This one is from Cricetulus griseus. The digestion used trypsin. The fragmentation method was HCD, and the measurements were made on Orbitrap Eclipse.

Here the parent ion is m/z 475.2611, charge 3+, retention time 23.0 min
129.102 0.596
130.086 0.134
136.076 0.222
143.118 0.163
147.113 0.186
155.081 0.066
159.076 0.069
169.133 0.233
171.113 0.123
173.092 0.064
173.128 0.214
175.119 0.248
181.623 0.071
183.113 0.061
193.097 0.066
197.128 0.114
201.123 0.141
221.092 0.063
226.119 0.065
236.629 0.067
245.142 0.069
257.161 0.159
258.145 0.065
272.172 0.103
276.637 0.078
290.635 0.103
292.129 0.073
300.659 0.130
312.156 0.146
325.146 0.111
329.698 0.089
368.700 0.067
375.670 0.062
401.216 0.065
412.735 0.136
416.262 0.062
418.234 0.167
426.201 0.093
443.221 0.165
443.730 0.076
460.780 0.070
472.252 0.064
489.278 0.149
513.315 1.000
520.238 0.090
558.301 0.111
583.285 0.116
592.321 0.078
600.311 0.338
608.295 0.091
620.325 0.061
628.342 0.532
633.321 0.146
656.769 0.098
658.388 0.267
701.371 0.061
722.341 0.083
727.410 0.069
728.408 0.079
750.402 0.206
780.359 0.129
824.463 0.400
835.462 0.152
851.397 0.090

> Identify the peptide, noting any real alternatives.
1) TKGNAQPVDPIQR (0.99)

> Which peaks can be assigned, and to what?
- 175.119: y1
- 236.629: b5++
- 257.161: y4++
- 300.659: b6++
- 312.156: int(PVD)
- 401.216: b4
- 412.735: y7++
- 416.262: y3
- 472.252: b5
- 513.315: y4
- 583.285: b6-NH3
- 600.311: b6
- 628.342: y5
- 727.410: y6
- 824.463: y7

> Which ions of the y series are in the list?
y1, y3, y4, y5, y6 and y7.

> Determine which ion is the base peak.
The peak at m/z 513.315 is the ion y4, which here means the last 4 residues (PIQR), charge 1+.

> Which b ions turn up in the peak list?
b4, b5 and b6.